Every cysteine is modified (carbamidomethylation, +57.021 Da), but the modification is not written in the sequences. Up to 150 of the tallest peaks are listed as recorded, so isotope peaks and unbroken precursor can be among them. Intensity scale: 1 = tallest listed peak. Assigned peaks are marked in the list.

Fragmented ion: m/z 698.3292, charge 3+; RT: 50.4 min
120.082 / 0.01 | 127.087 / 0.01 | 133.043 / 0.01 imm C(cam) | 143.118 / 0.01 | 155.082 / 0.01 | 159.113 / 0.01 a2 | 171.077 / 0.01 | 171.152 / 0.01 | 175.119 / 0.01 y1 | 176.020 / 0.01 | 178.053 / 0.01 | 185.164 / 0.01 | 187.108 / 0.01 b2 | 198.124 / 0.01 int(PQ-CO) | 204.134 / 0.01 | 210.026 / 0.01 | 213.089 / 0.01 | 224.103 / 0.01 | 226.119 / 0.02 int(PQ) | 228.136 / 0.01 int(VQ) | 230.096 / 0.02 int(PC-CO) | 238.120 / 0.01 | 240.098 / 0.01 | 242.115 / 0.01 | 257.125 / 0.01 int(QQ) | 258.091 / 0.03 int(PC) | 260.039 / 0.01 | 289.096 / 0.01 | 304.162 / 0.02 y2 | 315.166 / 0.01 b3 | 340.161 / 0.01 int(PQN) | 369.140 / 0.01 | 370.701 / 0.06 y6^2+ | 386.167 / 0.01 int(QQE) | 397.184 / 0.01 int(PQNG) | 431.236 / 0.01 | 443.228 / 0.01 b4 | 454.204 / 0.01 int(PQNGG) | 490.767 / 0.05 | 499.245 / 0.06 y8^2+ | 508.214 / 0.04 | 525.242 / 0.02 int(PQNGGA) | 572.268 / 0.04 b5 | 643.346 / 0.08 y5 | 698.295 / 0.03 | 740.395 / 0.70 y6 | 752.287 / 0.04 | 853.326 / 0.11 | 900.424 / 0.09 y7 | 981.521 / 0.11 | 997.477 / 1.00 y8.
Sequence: SVQQEPQNGGAPCPPLEER
Match confidence: 0.90
Also possible: n/a
Calculated mass: 2091.9644 Da; Error: +0.7 ppm; Backbone bonds with an ion: 10 of 18; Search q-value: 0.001; Observed mass: 2091.966 Da

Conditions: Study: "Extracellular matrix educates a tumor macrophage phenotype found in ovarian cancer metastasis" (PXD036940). The biological material was derived from Homo sapiens. Digestion of the proteins employed trypsin. Instrument of acquisition: Q Exactive.